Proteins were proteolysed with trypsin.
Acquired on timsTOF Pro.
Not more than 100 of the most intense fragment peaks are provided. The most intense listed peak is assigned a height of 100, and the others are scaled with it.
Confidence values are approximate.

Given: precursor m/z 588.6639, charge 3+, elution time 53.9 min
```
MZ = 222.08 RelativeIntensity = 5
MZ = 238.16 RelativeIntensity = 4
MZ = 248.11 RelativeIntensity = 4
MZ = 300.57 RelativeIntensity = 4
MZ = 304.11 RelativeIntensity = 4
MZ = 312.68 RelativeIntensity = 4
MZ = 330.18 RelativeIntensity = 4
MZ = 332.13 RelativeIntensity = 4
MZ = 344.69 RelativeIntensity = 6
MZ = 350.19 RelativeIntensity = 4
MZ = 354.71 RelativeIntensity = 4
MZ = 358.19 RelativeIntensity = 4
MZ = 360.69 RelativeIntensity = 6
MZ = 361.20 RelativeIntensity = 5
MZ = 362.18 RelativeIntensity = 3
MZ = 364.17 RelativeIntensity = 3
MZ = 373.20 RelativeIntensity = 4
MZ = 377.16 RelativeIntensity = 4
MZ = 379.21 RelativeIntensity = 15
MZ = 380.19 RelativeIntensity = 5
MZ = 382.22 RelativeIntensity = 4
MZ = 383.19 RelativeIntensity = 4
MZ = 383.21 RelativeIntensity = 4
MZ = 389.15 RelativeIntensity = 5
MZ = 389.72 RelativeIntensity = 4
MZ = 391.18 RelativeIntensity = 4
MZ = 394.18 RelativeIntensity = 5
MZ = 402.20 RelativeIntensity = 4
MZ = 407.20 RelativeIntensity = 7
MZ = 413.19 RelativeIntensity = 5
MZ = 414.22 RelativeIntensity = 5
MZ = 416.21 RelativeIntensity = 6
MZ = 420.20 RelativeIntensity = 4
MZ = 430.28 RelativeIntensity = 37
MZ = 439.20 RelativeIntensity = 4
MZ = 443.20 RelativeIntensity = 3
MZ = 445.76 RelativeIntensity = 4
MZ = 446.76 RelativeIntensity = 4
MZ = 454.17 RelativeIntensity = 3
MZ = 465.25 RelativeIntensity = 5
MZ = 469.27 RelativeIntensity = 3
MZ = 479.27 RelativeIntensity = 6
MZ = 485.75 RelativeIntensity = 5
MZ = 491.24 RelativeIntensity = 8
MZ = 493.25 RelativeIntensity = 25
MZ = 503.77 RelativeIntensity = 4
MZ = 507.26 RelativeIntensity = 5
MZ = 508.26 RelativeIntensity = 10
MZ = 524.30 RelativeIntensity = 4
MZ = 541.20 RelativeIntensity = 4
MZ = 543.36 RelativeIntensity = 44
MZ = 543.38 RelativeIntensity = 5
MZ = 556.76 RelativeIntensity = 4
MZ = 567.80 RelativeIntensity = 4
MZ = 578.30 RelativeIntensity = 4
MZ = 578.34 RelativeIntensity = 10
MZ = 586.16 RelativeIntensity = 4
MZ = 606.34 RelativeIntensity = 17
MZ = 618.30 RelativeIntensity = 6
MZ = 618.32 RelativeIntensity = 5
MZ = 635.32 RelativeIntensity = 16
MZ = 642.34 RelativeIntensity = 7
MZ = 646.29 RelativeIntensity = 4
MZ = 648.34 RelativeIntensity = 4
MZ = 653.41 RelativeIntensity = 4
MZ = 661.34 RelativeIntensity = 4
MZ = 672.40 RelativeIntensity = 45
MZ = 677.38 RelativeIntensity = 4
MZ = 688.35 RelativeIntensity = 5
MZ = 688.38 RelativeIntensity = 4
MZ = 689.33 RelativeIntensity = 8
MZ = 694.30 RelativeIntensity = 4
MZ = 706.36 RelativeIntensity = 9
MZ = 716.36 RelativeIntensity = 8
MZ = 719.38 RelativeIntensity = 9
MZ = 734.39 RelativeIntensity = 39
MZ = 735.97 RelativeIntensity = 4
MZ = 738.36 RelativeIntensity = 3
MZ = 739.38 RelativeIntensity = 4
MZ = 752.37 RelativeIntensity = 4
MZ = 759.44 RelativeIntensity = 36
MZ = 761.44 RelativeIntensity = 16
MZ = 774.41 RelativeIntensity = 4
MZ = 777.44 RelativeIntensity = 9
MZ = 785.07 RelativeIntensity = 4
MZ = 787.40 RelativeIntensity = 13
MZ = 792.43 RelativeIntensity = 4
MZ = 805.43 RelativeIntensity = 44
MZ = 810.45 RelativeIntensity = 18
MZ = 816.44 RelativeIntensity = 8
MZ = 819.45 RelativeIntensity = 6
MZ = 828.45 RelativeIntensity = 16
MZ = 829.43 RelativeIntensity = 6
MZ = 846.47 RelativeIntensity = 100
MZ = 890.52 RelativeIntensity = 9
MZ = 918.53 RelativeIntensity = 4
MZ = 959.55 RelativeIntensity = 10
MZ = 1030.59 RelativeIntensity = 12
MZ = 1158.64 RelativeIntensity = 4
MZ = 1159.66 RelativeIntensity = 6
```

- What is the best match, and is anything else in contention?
  1. VQQHLQALSSELAIAR [0.99]

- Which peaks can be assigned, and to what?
  304.11 -> internal SSE; 379.21 -> internal QHL; 394.18 -> internal QQH; 430.28 -> y4; 493.25 -> b4; 507.26 -> internal QQHL; 543.36 -> y5; 578.34 -> a5; 606.34 -> b5; 672.40 -> y6; 734.39 -> b6; 759.44 -> y7; 777.44 -> a7; 805.43 -> b7; 828.45 -> y8-H2O; 846.47 -> y8; 890.52 -> a8; 918.53 -> b8; 959.55 -> y9; 1030.59 -> y10; 1158.64 -> y11

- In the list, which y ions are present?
  y4, y5, y6, y7, y8, y9, y10 and y11.

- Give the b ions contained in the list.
  b4, b5, b6, b7 and b8.